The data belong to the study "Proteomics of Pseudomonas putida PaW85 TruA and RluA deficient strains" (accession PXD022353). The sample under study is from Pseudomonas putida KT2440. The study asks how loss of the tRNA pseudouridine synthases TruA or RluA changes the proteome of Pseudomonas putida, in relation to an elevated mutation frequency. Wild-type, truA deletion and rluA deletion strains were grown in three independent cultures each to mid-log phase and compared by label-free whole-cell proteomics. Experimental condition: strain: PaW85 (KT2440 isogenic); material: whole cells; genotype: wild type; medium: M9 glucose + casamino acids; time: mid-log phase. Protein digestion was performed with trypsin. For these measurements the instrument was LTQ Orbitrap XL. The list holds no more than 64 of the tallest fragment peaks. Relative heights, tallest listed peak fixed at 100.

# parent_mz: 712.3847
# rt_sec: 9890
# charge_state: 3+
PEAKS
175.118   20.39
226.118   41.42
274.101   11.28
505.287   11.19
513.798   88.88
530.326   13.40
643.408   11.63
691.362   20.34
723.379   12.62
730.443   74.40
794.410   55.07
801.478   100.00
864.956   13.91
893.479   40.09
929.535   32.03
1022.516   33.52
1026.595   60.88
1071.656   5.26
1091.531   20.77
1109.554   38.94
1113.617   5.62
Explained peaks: y1 (175.12), y4 (530.33), y5 (643.41), y6 (730.44), y7 (801.48), y8 (929.54), y9 (1026.60), y9^2 (513.80), y10 (1113.62), b7 (723.38), b8 (794.41), b9 (893.48), b10 (1022.52), b11 (1109.55), y9-NH3^2 (505.29), b11-H2O (1091.53), internal PQ (226.12)
Peptide: SQSLHGLAVESPQASLELIR (confidence 99%)
Mods: none
Calculated monoisotopic mass: 2134.1382 Da
From protein: Anthranilate phosphoribosyltransferase (trpD, Q88QR7)
Location: 259-278
Measured neutral mass: 2134.132 Da
Residues whose order the peaks leave open: S1-L7, E17-I19